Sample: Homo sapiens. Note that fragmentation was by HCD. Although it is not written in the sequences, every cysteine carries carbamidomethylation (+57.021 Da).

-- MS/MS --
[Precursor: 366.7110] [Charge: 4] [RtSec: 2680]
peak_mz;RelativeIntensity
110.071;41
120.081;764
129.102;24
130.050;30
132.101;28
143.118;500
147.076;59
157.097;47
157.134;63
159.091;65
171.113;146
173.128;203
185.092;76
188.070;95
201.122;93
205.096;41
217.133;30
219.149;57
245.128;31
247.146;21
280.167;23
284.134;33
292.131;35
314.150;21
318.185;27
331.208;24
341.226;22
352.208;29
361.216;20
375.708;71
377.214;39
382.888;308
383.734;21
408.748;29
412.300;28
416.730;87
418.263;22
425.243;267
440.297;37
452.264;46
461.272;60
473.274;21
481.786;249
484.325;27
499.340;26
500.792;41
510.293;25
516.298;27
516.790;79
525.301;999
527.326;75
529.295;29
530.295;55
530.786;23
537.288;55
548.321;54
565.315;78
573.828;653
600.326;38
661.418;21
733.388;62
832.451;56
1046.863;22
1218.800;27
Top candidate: AVFPSIVGRPRHQ - secure, 99%
Monoisotopic mass: 1462.8157 Da | Intensity explained: 81% | Order taken from the database: A1-V2, G8-R9, P10-R11
Annotation: Imm-H = 110.071 | Imm-F = 120.081 | internal VG-CO = 129.102 | y1-NH3 = 130.050 | a2 = 143.118 | y1 = 147.076 | internal VG = 157.097 | b2 = 171.113 | internal SI-CO = 173.128 | internal PS = 185.092 | internal SI = 201.122 | internal FP-CO = 217.133 | internal VF-CO = 219.149 | internal FP = 245.128 | internal VF = 247.146 | y2 = 284.134 | y6++ = 375.708 | y10+++ = 382.888 | y7-NH3++ = 416.730 | y7++ = 425.243 | y8-NH3++ = 473.274 | y8++ = 481.786 | y9-H2O++ = 516.298 | y9-NH3++ = 516.790 | y9++ = 525.301 | y4 = 537.288 | y10-NH3++ = 565.315 | y10++ = 573.828 | y6-NH3 = 733.388 | y7-NH3 = 832.451